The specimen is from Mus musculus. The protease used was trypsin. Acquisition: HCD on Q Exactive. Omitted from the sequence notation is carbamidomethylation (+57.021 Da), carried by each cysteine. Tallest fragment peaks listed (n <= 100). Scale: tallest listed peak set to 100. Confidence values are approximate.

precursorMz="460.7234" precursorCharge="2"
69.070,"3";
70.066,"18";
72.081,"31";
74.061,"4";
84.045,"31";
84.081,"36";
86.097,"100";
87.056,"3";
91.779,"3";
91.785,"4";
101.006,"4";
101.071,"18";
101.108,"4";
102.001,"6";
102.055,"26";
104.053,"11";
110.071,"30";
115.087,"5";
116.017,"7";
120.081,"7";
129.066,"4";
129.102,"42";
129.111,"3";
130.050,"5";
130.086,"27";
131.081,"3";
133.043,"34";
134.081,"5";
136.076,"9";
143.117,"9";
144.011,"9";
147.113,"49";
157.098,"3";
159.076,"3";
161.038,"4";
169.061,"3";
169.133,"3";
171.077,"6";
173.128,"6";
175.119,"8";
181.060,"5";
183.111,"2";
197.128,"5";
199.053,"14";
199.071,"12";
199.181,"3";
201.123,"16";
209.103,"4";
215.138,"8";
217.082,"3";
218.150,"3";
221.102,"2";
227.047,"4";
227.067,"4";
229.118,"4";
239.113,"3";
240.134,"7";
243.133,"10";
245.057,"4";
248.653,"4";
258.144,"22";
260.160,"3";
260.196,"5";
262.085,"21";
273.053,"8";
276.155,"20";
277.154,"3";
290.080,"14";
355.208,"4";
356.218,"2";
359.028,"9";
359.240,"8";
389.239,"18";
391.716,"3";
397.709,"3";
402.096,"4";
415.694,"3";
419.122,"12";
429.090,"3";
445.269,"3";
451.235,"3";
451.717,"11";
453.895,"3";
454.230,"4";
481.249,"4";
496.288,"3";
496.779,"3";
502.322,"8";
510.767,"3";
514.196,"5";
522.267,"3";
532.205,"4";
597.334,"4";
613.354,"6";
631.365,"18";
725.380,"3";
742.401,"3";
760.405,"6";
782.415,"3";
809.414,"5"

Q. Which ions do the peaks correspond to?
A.
mz,ion
147.113,y1
276.155,y2
389.239,y3
502.322,y4
631.365,y5
760.405,y6
290.080,b2
419.122,b3
532.205,b4
129.102,y1-H2O
130.086,y1-NH3
258.144,y2-H2O
613.354,y5-H2O
742.401,y6-H2O
514.196,b4-H2O
133.043,a1
262.085,a2
451.717,precursor-H2O²⁺
356.218,int(ELL)
84.045,imm. E-H2O
84.081,imm. K-NH3
86.097,imm. L/I
101.108,imm. K
102.055,imm. E

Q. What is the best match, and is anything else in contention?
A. CEELLEK [firm]

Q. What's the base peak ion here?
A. m/z 86.097 is assigned as imm. L/I, that is, the immonium ion of leucine or isoleucine.